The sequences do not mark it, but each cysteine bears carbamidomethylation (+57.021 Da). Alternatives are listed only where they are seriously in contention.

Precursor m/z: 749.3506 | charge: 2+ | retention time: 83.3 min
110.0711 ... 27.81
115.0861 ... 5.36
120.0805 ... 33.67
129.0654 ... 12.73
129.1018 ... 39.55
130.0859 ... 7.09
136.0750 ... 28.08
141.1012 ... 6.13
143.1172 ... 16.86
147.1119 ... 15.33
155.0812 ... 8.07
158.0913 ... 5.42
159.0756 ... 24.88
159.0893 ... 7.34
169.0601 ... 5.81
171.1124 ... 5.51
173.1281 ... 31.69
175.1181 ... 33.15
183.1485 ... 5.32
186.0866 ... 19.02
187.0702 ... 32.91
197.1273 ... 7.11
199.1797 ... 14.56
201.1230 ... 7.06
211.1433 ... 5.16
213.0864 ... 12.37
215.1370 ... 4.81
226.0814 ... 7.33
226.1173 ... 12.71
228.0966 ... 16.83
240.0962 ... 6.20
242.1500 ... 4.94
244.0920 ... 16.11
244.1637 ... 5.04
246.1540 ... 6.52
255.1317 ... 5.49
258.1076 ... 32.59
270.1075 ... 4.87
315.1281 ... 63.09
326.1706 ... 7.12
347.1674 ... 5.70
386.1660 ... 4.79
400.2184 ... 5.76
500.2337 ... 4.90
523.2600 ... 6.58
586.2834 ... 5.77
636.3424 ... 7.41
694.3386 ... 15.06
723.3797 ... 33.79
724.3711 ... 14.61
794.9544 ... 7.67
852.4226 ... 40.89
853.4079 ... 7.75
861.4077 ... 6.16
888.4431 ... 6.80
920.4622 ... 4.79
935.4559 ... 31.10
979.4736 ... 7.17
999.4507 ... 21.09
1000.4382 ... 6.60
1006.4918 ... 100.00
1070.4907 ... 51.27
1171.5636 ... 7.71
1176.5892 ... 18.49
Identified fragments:
y1 +R 175.1181
y2 +A 246.1540
y4 +NY 523.2600
y5 +I 636.3424
y6 +S 723.3797
y7 +E 852.4226
y8 +M(ox) 999.4507
y8++ 500.2337
y9 +A 1070.4907
b2 +DA 187.0702
b3 +A 258.1076
b4 +G 315.1281
y1-NH3 158.0913
y8-CH4SO 935.4559
y9-CH4SO 1006.4918
y11-CH4SO 1176.5892
b2-H2O 169.0601
b3-H2O 240.0962
a2 159.0756
AGI internal 242.1500
immonium Y 136.0750
Possible sequences:
* DAAGIAM(ox)ESINYAR [0.99]
Mods: oxidation on M7 | Theoretical neutral mass: 1496.6929 Da | Precursor mass error: -4.2 ppm | Share of listed intensity explained: 54% | Cleavages seen: 11 of 13 | Protein match: SRPR (MEDL_50233, A0A8S3TVZ5) | Protein's organism: Mytilus edulis | Precursor neutral mass: 1496.687 Da | Order not shown by the fragments: D1-A2, N11-Y12

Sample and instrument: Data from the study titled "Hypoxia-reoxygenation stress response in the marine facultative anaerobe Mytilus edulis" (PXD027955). The analysed material came from Mytilus edulis. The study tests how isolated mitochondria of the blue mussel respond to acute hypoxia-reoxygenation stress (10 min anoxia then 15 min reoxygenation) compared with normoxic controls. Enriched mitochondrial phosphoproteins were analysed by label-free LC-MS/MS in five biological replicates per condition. Sample details: material: digestive gland mitochondria; extract: phosphoprotein enrichment; treatment: normoxic control. Proteins were proteolysed with trypsin. Instrument for these spectra: Q Exactive.